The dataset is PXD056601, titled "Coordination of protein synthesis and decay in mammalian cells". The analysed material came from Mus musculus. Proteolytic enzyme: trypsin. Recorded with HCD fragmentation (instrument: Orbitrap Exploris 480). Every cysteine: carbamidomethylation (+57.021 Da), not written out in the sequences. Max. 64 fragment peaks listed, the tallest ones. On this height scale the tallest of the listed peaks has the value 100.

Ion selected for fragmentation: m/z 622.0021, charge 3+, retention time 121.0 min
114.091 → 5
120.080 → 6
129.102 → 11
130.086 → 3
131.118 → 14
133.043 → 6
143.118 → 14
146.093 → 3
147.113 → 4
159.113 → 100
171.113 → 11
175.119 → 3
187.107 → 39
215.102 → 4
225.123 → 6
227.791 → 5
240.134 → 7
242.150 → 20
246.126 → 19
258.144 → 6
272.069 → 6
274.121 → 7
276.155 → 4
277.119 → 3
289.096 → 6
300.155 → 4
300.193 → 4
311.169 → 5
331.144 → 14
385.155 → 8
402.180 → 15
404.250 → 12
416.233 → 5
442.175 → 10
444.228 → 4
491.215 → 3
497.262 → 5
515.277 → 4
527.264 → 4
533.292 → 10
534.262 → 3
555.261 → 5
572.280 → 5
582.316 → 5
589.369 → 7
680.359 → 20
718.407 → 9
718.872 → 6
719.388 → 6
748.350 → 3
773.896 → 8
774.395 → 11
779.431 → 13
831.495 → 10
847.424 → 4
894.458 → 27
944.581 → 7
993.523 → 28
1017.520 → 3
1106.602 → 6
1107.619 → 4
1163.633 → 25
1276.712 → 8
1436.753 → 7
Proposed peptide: SVLQCLGIVDVFEKEK
Probability: 99%
Modifications: only the fixed ones
Molecular formula: C83H138N20O26S
Theoretical neutral mass: 1862.9812 Da
Mass error: +1.8 ppm
Share of listed intensity explained: 77%
Cleavages seen: 14 of 15
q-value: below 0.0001
Observed mass: 1862.984 Da
Residues the ladder does not order: S1-V2
Interpreted peaks: 147.113 is y1 | 276.155 is y2 | 404.250 is y3 | 533.292 is y4 | 680.359 is y5 | 779.431 is y6 | 894.458 is y7 | 993.523 is y8 | 497.262 is y8(2+) | 1106.602 is y9 | 1163.633 is y10 | 582.316 is y10(2+) | 1276.712 is y11 | 1436.753 is y12 | 718.872 is y12(2+) | 187.107 is b2 | 300.193 is b3 | 129.102 is y1-H2O | 130.086 is y1-NH3 | 258.144 is y2-H2O | 515.277 is y4-H2O | 773.896 is y13-H2O(2+) | 774.395 is y13-NH3(2+) | 159.113 is a2 | 143.118 is int. LG-CO | 171.113 is int. LG | 215.102 is int. VD | 242.150 is int. LQ | 246.126 is int. CL-CO | 274.121 is int. CL | 277.119 is int. FE | 289.096 is int. QC | 331.144 is int. CLG | 402.180 is int. LQC | 444.228 is int. CLGI | 491.215 is int. DVFE | 120.080 is F immonium | 133.043 is C(cam) immonium